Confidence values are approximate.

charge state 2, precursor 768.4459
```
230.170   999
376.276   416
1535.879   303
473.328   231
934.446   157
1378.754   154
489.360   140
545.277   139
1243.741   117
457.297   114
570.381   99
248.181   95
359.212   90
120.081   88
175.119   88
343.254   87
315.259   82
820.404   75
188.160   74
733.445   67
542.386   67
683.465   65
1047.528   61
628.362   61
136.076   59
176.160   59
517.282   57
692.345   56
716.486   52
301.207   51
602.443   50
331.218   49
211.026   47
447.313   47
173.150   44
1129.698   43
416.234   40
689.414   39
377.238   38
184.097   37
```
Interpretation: [TMT6plex]-EGEFQNILK[TMT6plex] - secure, 99%
Modified residues: a TMT 6/10/11-plex tag on the N-terminus and a TMT 6/10/11-plex tag on K9
Molecular formula: C64[13C]8H116N14[15N]2O20
Calculated mass: 1534.8761 Da
Precursor mass error: +0.8 ppm
Intensity explained: 60%
Observed mass: 1534.877 Da
Order not shown by the fragments: none
Fragment annotation:
imm(F) 120.081
whole tag 230.170
a1 331.218
b1 359.212
y1 376.276
b2 416.234
y2 489.360
a3 517.282
b3 545.277
y3 602.443
b4 692.345
y4 716.486
b5 820.404
b6 934.446
b7 1047.528
prec 1535.879

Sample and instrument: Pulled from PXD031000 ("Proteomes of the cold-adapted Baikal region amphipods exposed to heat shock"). Enzymatic digestion was performed using trypsin. Which instrument? Q Exactive. The software merged each recognised isotope cluster into one peak at charge 1.